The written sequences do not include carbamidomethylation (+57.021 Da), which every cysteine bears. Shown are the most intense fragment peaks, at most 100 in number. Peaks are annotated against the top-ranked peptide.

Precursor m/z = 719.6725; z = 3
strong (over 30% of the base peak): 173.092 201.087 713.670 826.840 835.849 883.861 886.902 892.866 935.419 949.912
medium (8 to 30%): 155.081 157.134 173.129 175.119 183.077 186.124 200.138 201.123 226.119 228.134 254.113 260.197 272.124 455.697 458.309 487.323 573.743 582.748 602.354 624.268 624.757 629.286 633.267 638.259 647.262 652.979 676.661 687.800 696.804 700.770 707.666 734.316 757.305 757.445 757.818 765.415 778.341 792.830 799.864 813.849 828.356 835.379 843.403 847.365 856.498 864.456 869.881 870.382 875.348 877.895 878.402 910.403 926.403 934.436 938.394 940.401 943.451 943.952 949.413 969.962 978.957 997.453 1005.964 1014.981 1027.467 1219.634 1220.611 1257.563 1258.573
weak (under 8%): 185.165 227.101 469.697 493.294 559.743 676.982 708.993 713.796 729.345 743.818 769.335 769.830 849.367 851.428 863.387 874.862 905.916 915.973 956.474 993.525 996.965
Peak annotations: 260.197 (y2) | 487.323 (y4) | 602.354 (y5) | 765.415 (y6) | 993.525 (y8) | 1257.563 (y10) | 629.286 (y10 2+) | 729.345 (y12 2+) | 886.902 (y15 2+) | 943.451 (y16 2+) | 978.957 (y17 2+) | 652.979 (y17 3+) | 676.661 (y18 3+) | 201.087 (b2) | 272.124 (b3) | 877.895 (y15-H2O 2+) | 934.436 (y16-H2O 2+) | 969.962 (y17-H2O 2+) | 1005.964 (y18-NH3 2+) | 183.077 (b2-H2O) | 254.113 (b3-H2O) | 173.092 (a2) | 713.670 (precursor-H2O 3+) | 878.402 (y15-H2O 2+ isotope) | 943.952 (y16 2+ isotope) | 1258.573 (y10 isotope)
Peptide call: EAALSNNSIPEEVYDNLIK plus a calcium ion in place of two protons (+37.947 Da), site not determined (prob. 90%)
Source protein: Oligopeptidase F (BATR1942_03410, A0ABM5LV82)
Organism: Bacillus atrophaeus

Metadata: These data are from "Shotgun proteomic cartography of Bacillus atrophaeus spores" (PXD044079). Biological source: Bacillus atrophaeus ATCC 9372. Sample conditions: strain: ATCC 9372; material: spores; extract: SDS-PAGE single band, trypsin digest. The protease here was trypsin. Instrument: Q Exactive HF.